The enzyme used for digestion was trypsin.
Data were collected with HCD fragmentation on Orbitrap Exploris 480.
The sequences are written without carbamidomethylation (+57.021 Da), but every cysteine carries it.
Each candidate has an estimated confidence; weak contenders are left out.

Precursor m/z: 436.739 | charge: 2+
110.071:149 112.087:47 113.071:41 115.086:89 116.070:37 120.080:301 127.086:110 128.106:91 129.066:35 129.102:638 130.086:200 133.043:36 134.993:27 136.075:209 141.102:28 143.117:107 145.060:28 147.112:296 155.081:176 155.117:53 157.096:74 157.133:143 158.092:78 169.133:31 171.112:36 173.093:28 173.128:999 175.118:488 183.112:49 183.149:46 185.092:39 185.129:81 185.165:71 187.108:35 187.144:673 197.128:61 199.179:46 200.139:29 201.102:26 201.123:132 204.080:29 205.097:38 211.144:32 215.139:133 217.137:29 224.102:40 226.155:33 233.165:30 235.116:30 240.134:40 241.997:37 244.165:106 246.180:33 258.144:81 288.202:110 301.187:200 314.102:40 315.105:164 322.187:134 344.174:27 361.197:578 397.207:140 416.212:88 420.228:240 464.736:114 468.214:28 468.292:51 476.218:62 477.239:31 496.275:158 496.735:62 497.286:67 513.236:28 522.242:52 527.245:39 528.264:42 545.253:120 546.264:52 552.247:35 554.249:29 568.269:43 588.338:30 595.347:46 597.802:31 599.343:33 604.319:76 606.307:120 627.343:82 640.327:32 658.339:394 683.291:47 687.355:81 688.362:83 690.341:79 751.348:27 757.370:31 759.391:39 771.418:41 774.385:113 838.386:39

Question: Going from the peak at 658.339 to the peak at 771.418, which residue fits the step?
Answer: The separation is 113.079, consistent with leucine or isoleucine (L/I) at residue mass 113.084.

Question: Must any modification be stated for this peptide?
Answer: No.

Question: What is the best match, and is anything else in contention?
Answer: TLIEDGPK, probability 0.99

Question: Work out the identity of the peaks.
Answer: a2 = 187.14; y1-H2O = 129.10; y6 = 658.34; y1 = 147.11; y1-NH3 = 130.09; y3 = 301.19; b2 = 215.14; y5 = 545.25; y2 = 244.17; y4 = 416.21; b2-H2O = 197.13; y7 = 771.42; y5-H2O = 527.25; y2-H2O = 226.16; y6-H2O = 640.33

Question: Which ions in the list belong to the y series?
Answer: y1, y2, y3, y4, y5, y6 and y7.

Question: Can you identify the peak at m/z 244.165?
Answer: The identity of the m/z 244.165 peak is y2: the last 2 residues (PK), charge 1+.